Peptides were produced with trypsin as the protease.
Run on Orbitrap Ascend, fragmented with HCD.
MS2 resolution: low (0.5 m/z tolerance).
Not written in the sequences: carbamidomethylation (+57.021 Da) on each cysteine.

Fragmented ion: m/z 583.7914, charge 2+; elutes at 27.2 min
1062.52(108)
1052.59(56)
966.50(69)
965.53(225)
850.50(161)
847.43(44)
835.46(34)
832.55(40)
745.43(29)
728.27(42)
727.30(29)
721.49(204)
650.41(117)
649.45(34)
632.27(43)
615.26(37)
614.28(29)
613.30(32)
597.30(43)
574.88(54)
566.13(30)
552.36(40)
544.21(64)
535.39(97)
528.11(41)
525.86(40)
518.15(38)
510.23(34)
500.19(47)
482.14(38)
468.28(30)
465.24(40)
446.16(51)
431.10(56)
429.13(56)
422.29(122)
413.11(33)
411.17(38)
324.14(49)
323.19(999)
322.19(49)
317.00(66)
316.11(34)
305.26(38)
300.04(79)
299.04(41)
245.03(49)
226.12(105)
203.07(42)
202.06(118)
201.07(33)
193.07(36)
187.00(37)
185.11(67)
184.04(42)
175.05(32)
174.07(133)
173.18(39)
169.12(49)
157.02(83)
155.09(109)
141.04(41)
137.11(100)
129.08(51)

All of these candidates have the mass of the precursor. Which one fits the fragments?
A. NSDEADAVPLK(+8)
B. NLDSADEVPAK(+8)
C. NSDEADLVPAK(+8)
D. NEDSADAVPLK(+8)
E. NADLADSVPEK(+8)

C, namely NSDEADLVPAK(+8).

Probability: 0.99
Fragment assignments: 323.19 is y3 | 965.53 is y9 | 721.49 is y7 | 850.50 is y8 | 174.07 is a2 | 422.29 is y4 | 202.06 is b2 | 650.41 is y6 | 155.09 is y1 | 226.12 is y2 | 137.11 is y1-H2O | 535.39 is y5 | 300.04 is b3-NH3 | 966.50 is y9+i | 185.11 is b2-NH3 | 1052.59 is y10 | 429.13 is b4-NH3 | 446.16 is b4 | 500.19 is b5-NH3 | 632.27 is b6 | 728.27 is b7-NH3 | 184.04 is b2-H2O | 299.04 is b3-H2O | 832.55 is y8-H2O | 305.26 is y3-H2O | 615.26 is b6-NH3 | 727.30 is b7-H2O | 745.43 is b7